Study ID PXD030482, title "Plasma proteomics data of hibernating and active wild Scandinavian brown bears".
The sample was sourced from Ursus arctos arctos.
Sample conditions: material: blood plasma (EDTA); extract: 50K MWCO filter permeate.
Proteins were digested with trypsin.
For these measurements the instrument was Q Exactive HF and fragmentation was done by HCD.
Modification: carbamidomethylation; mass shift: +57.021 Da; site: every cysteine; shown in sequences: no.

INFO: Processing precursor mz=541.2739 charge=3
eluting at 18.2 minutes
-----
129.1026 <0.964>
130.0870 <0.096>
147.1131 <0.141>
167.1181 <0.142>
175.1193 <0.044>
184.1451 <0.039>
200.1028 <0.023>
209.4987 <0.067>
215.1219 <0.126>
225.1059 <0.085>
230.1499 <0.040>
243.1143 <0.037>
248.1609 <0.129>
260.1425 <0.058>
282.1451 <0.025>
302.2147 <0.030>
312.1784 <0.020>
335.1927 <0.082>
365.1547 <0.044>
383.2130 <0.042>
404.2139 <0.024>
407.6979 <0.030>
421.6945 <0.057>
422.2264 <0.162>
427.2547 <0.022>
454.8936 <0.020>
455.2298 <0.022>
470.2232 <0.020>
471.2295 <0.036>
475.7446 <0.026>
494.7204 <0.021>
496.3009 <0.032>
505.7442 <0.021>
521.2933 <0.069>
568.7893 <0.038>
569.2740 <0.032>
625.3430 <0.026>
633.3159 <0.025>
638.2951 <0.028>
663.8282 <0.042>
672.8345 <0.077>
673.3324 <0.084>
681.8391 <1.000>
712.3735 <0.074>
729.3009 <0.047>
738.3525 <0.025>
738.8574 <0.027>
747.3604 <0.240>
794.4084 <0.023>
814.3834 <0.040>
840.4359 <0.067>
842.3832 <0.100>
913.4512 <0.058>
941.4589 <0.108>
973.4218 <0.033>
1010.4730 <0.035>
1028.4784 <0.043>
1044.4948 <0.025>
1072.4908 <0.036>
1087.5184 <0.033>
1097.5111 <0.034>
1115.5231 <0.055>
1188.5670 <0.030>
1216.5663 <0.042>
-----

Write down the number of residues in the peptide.
The peptide has 14 residues.

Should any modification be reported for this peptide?
No, nothing to report.

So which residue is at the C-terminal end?
K = lysine.

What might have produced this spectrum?
KMPERGECIVSSTK
Estimated confidence: 99%
Lower-ranked matches: none in contention

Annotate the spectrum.
| m/z | ion |
|---|---|
| 129.1026 | y1-H2O |
| 130.0870 | y1-NH3 |
| 147.1131 | y1 |
| 230.1499 | y2-H2O |
| 243.1143 | b2-NH3 |
| 248.1609 | y2 |
| 260.1425 | b2 |
| 335.1927 | y3 |
| 404.2139 | y4-H2O |
| 422.2264 | y4 |
| 454.8936 | y12^3+ |
| 455.2298 | y12^3+ M+1 |
| 494.7204 | b8^2+ |
| 521.2933 | y5 |
| 568.7893 | y10^2+ |
| 633.3159 | y11^2+ |
| 672.8345 | y12-H2O^2+ |
| 673.3324 | y12-H2O^2+ M+1 |
| 681.8391 | y12^2+ |
| 729.3009 | internal PERGEC |
| 738.3525 | b13^2+ |
| 738.8574 | b13^2+ M+1 |
| 747.3604 | y13^2+ |
| 794.4084 | y7 |